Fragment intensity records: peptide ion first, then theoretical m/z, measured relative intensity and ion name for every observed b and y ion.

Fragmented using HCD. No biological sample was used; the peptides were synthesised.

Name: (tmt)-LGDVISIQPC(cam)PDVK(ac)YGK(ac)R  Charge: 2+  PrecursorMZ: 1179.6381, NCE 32
175.119/13.0(y1)  343.254/21.0(b1)  345.224/2.0(y2)
400.276/8.0(b2)  402.246/9.0(y3)  515.303/100.0(b3)
565.309/7.0(y4)  614.371/43.0(b4)  727.455/56.0(b5)
735.415/10.0(y5)  814.487/41.0(b6)  834.483/59.0(y6)
927.571/34.0(b7)  1046.563/14.0(y8)  1055.630/68.0(b8)
1206.594/4.0(y9)  1303.646/67.0(y10)  1312.713/7.0(b10)
1431.705/19.0(y11)  1524.793/8.0(b12)  1544.789/8.0(y12)
1623.861/2.0(b13)  1631.821/17.0(y13)  1744.905/7.0(y14)
1843.974/7.0(y15)

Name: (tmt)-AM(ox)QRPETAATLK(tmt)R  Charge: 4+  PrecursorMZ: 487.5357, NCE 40
175.119/56.0(y1)  266.692/2.0(y2(2+))  301.207/26.0(b1)
323.234/4.0(y3(2+))  366.705/3.0(b4(2+))  373.758/2.0(y4(2+))
405.913/7.0(y9(3+))  409.276/6.0(y5(2+))  444.795/13.0(y6(2+))
448.243/12.0(b2)  457.947/6.0(y10(3+))  479.753/3.0(b6(2+))
495.319/41.0(y7(2+))  500.633/16.0(y11(3+))  559.840/21.0(y8(2+))
565.795/8.0(b8(2+))  591.675/2.0(b12(3+))  601.313/5.0(b9(2+))
608.367/100.0(y9(2+))  645.461/2.0(y3)  651.837/2.0(b10(2+))
746.509/2.0(y4)  817.546/3.0(y5)  888.583/2.0(y6)
989.630/3.0(y7)  1118.673/3.0(y8)

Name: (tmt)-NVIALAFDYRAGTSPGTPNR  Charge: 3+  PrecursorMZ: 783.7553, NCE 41
175.119/34.0(y1)  289.162/4.0(y2)  344.213/49.0(b1)
386.215/17.0(y3)  443.282/61.0(b2)  544.284/3.0(y5)
556.366/46.0(b3)  627.403/59.0(b4)  638.823/100.0(y12(2+))
641.337/20.0(y6)  728.369/8.0(y7)  740.487/28.0(b5)
811.524/20.0(b6)  829.416/6.0(y8)  861.932/4.0(y16(2+))
886.438/15.0(y9)  897.450/6.0(y17(2+))  953.992/6.0(y18(2+))
957.475/21.0(y10)  1073.619/13.0(b8)

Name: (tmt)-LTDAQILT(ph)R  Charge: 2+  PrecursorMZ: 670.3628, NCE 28
175.119/61.0(y1)  343.254/36.0(b1)  356.133/4.0(y2)
444.302/9.0(b2)  559.329/100.0(b3)  758.425/23.0(b5)
781.397/20.0(y6)  871.509/24.0(b6)  984.593/25.0(b7)
997.471/5.0(y8)